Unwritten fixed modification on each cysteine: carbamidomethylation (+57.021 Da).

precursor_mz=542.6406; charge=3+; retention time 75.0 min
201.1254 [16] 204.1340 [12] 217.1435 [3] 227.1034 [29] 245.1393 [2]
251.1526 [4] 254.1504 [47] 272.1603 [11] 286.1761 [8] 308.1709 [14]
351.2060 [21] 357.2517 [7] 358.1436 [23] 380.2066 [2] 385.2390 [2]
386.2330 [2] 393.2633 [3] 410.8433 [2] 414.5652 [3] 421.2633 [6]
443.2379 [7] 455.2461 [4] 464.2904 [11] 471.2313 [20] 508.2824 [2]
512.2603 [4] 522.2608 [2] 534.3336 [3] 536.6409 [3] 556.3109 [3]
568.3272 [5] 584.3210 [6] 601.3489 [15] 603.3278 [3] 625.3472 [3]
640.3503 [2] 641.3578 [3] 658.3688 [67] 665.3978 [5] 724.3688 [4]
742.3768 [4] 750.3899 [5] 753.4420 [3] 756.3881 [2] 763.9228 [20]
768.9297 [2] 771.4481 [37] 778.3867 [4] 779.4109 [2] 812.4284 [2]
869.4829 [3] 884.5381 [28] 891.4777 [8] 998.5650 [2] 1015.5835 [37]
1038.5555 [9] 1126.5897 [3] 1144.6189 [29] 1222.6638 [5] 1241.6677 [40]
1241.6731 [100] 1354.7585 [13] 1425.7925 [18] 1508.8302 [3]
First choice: VTALPEMLIGHLFGK
Match confidence: confident, 99%
Mods: none
Theoretical neutral mass: 1624.9011 Da
Intensity explained: 80%
Backbone bonds with an ion: 13 of 14
Stretches of unproven order: G14-K15
Assigned peaks:
204.1340 → y2
351.2060 → y3
464.2904 → y4
601.3489 → y5
658.3688 → y6
771.4481 → y7
386.2330 → y7²⁺
884.5381 → y8
1015.5835 → y9
508.2824 → y9²⁺
1144.6189 → y10
1241.6731 → y11
1354.7585 → y12
1425.7925 → y13
763.9228 → y14²⁺
201.1254 → b2
272.1603 → b3
385.2390 → b4
742.3768 → b7
584.3210 → y5-NH3
998.5650 → y9-NH3
1126.5897 → y10-H2O
1508.8302 → y14-H2O
254.1504 → b3-H2O
724.3688 → b7-H2O
357.2517 → a4
536.6409 → prec-H2O³⁺
227.1034 → int. PE
251.1526 → int. HL
286.1761 → int. TAL
308.1709 → int. IGH
358.1436 → int. PEM
471.2313 → int. LPEM

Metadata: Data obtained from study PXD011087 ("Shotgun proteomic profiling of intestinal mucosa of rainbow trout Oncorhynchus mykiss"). Organism(s): Oncorhynchus mykiss. Experimental condition: material: posterior intestinal mucosa; treatment: Yersinia ruckeri biotype 2 (A7959-11) bath exposure; time: 3 days post exposure; extract: FASP tryptic digest. The digest was prepared with trypsin. Measured on TripleTOF 5600.